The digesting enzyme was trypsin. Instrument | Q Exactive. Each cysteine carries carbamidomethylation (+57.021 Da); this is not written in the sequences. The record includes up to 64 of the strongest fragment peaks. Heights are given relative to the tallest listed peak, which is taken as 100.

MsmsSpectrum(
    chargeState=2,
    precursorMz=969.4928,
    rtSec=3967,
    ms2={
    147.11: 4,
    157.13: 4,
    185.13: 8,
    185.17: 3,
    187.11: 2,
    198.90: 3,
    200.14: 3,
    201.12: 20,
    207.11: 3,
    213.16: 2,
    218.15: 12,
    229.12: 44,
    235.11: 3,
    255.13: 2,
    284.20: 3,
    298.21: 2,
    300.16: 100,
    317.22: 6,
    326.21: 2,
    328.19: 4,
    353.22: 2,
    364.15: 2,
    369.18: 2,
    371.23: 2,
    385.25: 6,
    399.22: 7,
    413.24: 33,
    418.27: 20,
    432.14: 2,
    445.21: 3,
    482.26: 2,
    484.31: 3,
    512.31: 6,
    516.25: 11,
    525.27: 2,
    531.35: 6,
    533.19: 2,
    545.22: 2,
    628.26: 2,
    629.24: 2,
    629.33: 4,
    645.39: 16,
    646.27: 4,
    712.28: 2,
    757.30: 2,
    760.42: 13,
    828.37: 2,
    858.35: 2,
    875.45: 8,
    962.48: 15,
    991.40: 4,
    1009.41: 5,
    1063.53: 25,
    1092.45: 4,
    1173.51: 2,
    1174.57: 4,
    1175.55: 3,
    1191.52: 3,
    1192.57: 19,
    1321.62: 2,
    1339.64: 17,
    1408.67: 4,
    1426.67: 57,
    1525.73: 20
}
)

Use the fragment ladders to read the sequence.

Precursor neutral mass is 1936.971 Da (m/z 969.4928, charge state 2+).

Reading the y ions from the C-terminus, with water plus a proton (19.018) as the start:
y1 147.11: +128.09 = K
y2 218.15: +71.04 = A
y3 317.22: +99.07 = V
y4 418.27: +101.05 = T
y5 531.35: +113.08 = L/I
y6 645.39: +114.04 = N
y7 760.42: +115.03 = a gap consistent with D
y9 962.48: +202.06 = a gap that could be A + M, or D + S
y11 1192.57: +230.09 = a gap that could be E + T, or M + V
y12 1339.64: +147.07 = F
y13 1426.67: +87.03 = S
y14 1525.73: +99.06 = V
Mass difference, last y ion to MH+: 412.25 = residues not identified by this step

From the N-terminus, the b series, with one proton (1.007) as its origin:
b2 229.12: +228.11 = a gap that could be D + L/I, or E + V, or M + P
b3 300.16: +71.04 = A
b4 413.24: +113.08 = L/I
b5 512.31: +99.07 = V
b ion 875.45: +363.14 = residues not identified by this step
b ion 1063.53: +188.08 = a gap that could be G + M, or S + T

The complement of y 1192.57 lies 129.03 from b 875.45: E
The complement of y 962.48 lies 101.06 from b 875.45: T
The complement of y 962.48 lies 87.02 from b 1063.53: S
The complement of y 760.42 lies 115.04 from b 1063.53: D

Reading, N- to C-terminus: <gap 228.11>ALVSFETSD<gap 115.03>NLTVAK (unresolved stretches are given as masses). Read L as L or I.

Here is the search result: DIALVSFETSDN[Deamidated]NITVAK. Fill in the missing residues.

228.11 Da is DI, whose residues add up to 228.111.
115.03 Da is N[Deamidated], whose residues add up to 115.027.
Its calculated mass is 1936.963 Da, and the precursor gives 1936.971.

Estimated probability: 95%
Fragment ions: 147.11 -> y1, 157.13 -> internal IA-CO, 185.13 -> internal IA, 185.17 -> internal LV-CO, 187.11 -> internal VS, 200.14 -> y2-H2O, 201.12 -> a2, 207.11 -> internal SF-CO, 213.16 -> internal LV, 218.15 -> y2, 229.12 -> b2, 235.11 -> internal SF, 284.20 -> internal ALV, 298.21 -> internal IAL, 300.16 -> b3, 317.22 -> y3, 364.15 -> internal SFE, 371.23 -> internal ALVS, 385.25 -> a4, 413.24 -> b4, 418.27 -> y4, 432.14 -> internal SDN[Deamidated]N, 484.31 -> a5, 512.31 -> b5, 531.35 -> y5, 645.39 -> y6, 760.42 -> y7, 875.45 -> b8, 962.48 -> y9, 1063.53 -> b10, 1174.57 -> y11-H2O, 1175.55 -> y11-NH3, 1192.57 -> y11, 1321.62 -> y12-H2O, 1339.64 -> y12, 1408.67 -> y13-H2O, 1426.67 -> y13, 1525.73 -> y14